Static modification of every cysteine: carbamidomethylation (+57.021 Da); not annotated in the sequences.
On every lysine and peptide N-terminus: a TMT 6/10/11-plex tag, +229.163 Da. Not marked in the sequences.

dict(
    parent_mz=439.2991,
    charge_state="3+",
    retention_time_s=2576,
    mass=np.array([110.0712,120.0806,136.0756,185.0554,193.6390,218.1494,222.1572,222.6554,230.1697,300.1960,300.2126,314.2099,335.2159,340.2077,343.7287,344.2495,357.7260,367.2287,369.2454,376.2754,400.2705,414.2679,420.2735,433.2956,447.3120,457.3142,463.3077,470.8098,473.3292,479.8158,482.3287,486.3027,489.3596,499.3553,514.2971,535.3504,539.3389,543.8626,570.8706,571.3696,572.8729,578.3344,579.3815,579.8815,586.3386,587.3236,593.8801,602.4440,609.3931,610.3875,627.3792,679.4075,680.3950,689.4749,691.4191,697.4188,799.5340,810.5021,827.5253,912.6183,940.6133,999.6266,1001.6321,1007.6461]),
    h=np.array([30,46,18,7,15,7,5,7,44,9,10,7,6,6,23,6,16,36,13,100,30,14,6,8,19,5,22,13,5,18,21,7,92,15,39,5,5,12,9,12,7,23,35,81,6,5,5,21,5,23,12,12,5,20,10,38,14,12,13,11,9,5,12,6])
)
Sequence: RLQSLLK - 95%
Formula: C54[13C]8H112N14[15N]2O14
Calculated mass: 1314.8753 Da
Bond coverage: 6 of 6
Observed mass: 1314.875 Da
What each peak is: 376.2754 -> y1, 489.3596 -> y2, 602.4440 -> y3, 689.4749 -> y4, 193.6390 -> b1 2+, 499.3553 -> b2, 314.2099 -> b3 2+, 357.7260 -> b4 2+, 827.5253 -> b5, 414.2679 -> b5 2+, 940.6133 -> b6, 470.8098 -> b6 2+, 482.3287 -> b2-NH3, 610.3875 -> b3-NH3, 697.4188 -> b4-NH3, 810.5021 -> b5-NH3, 799.5340 -> a5, 912.6183 -> a6, 433.2956 -> precursor-H2O 3+, 230.1697 -> cleaved tag

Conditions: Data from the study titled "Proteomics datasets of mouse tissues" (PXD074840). In terms of species, the sample is from Mus musculus. Sample conditions: strain: C57BL/6N; sex: male and female mixed in TMT set. Protease for the digest: trypsin. Instrument: Orbitrap Exploris 240, HCD.